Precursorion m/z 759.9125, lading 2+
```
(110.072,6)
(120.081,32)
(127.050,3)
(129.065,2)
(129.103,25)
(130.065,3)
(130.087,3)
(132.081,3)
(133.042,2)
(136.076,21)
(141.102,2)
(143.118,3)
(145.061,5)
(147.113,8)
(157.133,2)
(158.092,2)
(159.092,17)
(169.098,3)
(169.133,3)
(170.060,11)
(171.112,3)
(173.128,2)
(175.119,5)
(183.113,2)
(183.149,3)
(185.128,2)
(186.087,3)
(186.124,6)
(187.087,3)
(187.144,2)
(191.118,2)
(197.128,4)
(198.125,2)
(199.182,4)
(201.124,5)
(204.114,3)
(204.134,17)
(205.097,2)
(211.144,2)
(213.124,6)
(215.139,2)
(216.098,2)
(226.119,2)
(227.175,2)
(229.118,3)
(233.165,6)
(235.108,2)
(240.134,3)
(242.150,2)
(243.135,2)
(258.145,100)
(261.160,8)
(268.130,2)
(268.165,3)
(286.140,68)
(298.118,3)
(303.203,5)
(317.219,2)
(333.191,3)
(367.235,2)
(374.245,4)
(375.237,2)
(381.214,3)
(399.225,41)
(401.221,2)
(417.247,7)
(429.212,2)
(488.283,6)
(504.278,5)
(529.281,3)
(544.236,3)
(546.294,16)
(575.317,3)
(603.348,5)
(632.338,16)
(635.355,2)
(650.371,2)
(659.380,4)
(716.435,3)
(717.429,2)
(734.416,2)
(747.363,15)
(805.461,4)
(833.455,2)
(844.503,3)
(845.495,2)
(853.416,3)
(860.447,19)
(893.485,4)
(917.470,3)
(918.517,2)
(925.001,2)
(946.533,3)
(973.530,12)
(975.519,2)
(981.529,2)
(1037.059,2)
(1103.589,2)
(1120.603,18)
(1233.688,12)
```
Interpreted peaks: a2 (258.145); b2 (286.140); b3 (399.225); imm(F) (120.081); y1-H2O (129.103); y9 (860.447); y11 (1120.603); y2 (204.134); y7 (632.338); b4 (546.294); y8 (747.363); y12 (1233.688); y10 (973.530); y1 (147.113); IF internal (261.160); y4 (417.247); IF-CO internal (233.165); y5 (488.283); y2-H2O (186.124); a1 (145.061); LD-CO internal (201.124); y3 (303.203); II-CO internal (199.182); IIF internal (374.245); b5 (659.380); y1-NH3 (130.087); y6 (575.317); LD internal (229.118); b3-H2O (381.214); AN internal (186.087); II internal (227.175); b2-H2O (268.130); GSA internal (216.098); AN-CO internal (158.092)
Best hit: [Carbamidomethyl]-DIIFLLDGSANVGK
Match confidence: fair, 70%
Next best: none of these (speculative, 30%)
Measured neutral mass: 1517.810 Da

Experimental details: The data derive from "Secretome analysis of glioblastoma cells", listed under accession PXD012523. The sample analysed here came from Homo sapiens. Conditions of this sample: strain: LN308 glioblastoma cell line; material: conditioned medium (secretome); medium: serum-free DMEM; extract: ethanol-precipitated proteins, tryptic digest. Protease for the digest: trypsin. Fragment spectra were generated by HCD and measured on Q Exactive.